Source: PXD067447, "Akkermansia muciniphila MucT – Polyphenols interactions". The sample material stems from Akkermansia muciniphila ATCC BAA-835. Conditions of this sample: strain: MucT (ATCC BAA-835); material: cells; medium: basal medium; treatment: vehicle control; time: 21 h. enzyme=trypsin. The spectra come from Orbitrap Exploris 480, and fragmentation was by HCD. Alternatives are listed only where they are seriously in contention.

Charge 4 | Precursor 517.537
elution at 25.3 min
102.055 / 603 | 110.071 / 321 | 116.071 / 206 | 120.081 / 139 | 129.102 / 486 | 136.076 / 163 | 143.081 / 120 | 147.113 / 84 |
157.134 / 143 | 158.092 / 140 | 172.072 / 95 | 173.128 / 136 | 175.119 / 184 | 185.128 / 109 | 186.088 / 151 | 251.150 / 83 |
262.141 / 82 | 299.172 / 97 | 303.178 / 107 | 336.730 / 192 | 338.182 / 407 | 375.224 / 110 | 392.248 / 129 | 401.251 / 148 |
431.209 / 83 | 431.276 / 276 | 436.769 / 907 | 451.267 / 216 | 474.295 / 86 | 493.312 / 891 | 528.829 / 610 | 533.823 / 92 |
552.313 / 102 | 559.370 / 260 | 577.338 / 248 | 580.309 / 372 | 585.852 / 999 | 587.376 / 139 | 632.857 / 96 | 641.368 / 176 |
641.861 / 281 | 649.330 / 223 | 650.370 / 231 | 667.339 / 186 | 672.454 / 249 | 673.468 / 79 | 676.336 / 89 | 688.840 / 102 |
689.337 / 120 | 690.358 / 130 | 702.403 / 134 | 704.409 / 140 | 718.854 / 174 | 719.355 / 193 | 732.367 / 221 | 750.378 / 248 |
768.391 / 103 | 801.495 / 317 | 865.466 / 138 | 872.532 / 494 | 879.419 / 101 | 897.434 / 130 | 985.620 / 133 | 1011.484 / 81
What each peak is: 175.119: y1 +R, 303.178: y2 +Q, 431.276: y3 +K, 559.370: y4 +K, 672.454: y5 +L, 336.730: y5^2, 801.495: y6 +E, 401.251: y6^2, 872.532: y7 +A, 436.769: y7^2, 985.620: y8 +L, 493.312: y8^2, 528.829: y9^2 +A, 585.852: y10^2 +N, 650.370: y11^2 +E, 338.182: b3 +SLH, 451.267: b4 +I, 580.309: b5 +E, 667.339: b6 +S, 768.391: b7 +T, 897.434: b8 +E, 1011.484: b9 +N, 158.092: y1-NH3, 392.248: y6-H2O^2, 577.338: y10-NH3^2, 641.368: y11-H2O^2, 641.861: y11-NH3^2, 649.330: b6-H2O, 750.378: b7-H2O, 879.419: b8-H2O, 689.337: b13-H2O^2, 173.128: a2, 552.313: a5, 157.134: internal AL-CO, 185.128: internal AL, 186.088: internal NA, 251.150: internal LH, 299.172: internal NAL, 102.055: imm. E, 110.071: imm. H
Matches:
* SLHIESTENALAELKKQR (prob. 99%)
Mods: none; Molecular formula: C88H151N27O30; Calculated monoisotopic mass: 2066.1120 Da; Explained intensity: 76%; Bonds covered: 15 of 17; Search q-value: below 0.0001; Precursor neutral mass: 2066.119 Da; Residues the ladder does not order: S1-H3